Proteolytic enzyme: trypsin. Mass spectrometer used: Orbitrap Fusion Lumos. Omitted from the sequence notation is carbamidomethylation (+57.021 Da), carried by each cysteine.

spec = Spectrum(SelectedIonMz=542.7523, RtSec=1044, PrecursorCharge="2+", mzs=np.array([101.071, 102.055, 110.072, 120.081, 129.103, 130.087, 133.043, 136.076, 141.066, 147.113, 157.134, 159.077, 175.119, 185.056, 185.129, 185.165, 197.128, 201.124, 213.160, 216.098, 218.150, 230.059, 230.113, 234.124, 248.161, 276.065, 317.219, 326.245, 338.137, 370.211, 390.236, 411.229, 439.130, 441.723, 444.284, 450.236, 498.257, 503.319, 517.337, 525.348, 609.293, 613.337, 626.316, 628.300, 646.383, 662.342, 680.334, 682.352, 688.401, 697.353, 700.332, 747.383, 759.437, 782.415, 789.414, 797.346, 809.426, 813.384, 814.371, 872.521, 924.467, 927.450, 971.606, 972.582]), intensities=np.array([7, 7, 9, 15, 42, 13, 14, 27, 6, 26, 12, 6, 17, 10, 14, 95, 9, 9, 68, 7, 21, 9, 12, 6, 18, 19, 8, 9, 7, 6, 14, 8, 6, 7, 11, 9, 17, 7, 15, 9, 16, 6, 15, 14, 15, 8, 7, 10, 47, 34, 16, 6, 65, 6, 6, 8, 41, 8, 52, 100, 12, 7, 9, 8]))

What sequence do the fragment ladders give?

Precursor m/z = 542.7523, charge = 2+, neutral mass = 1083.490 Da.

The y-ion series, read from the C-terminus, with a start of 19.018 (water plus a proton):
y1 147.113: +128.095 = K
y2 218.150: +71.037 = A
y3 317.219: +99.069 = V
y5 517.337: +200.118 = a gap (could be L/I + S, or T + V, in either order)
y6 646.383: +129.046 = E
y8 924.467: +278.084 = a gap (could be D + Y, or M + M(+15.99), in either order)
Whole peptide (MH+) minus the last y ion: 160.03 = C(+57.02)

The b series is read from the N-terminus and starts from a proton (1.007):
b2 276.065: +275.058 = a gap (could be C(+57.02) + D, in either order)
b3 439.130: +163.065 = Y

Given the precursor mass, the b ion at 276.065 and the y ion at 924.467 break bonds that are 115.03 apart: D

Partial sequence: CDYE[gap 200.118]VAK.

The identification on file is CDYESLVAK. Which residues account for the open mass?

Gap 200.118 -> SL (200.116)
Its calculated mass is 1083.491 Da, and the precursor gives 1083.490.

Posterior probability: 0.99
Peak annotations:
102.055,imm(E)
129.103,y1-H2O
130.087,y1-NH3
133.043,a1
136.076,imm(Y)
147.113,y1
201.124,y2-NH3
218.150,y2
276.065,b2
317.219,y3
439.130,b3
517.337,y5
646.383,y6
924.467,y8
Apparently also in the isolation window: IVIAGQITAAK, charge 2, m/z 542.84; its peaks: b2 213.160, b3 326.245, y4 390.236, y5 503.319, y7 688.401, y8 759.437, y9 872.521